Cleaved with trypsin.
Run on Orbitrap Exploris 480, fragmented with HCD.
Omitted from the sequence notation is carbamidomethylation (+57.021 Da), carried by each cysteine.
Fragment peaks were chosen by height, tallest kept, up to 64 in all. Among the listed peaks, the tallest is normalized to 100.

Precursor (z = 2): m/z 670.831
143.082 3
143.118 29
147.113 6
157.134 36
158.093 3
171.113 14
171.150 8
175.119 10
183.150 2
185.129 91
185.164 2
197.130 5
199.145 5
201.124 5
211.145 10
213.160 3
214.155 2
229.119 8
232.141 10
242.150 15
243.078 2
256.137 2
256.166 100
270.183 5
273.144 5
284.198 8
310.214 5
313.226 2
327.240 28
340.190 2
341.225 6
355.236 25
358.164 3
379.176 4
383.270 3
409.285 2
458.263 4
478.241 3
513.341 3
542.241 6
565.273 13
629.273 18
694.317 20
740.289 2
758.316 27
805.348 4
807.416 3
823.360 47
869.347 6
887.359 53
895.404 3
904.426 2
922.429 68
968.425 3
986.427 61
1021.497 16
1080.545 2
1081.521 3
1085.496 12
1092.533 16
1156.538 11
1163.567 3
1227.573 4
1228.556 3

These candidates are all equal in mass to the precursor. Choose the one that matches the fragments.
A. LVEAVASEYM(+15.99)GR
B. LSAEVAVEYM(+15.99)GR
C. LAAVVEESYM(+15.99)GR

Choose C, LAAVVEESYM(+15.99)GR. Tally of matched b and y ions: 7 for A, 6 for B and 14 for C.

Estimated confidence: 99%
Explained peaks: 143.082 internal-AA; 143.118 internal-AV-CO; 157.134 a_2; 158.093 y_1-NH3; 171.113 internal-AV; 171.150 internal-VV-CO; 175.119 y_1; 185.129 b_2; 199.145 internal-VV; 201.124 internal-VE-CO; 229.119 internal-VE; 232.141 y_2; 242.150 internal-AAV; 256.166 b_3; 270.183 internal-AVV; 327.240 a_4; 355.236 b_4; 358.164 internal-VEE; 379.176 y_3; 478.241 y_4-CH4SO; 542.241 y_4; 565.273 y_5-CH4SO; 629.273 y_5; 694.317 y_6-CH4SO; 758.316 y_6; 823.360 y_7-CH4SO; 869.347 y_7-H2O; 887.359 y_7; 922.429 y_8-CH4SO; 968.425 y_8-H2O; 986.427 y_8; 1021.497 y_9-CH4SO; 1085.496 y_9; 1092.533 y_10-CH4SO; 1156.538 y_10; 1163.567 y_11-CH4SO; 1227.573 y_11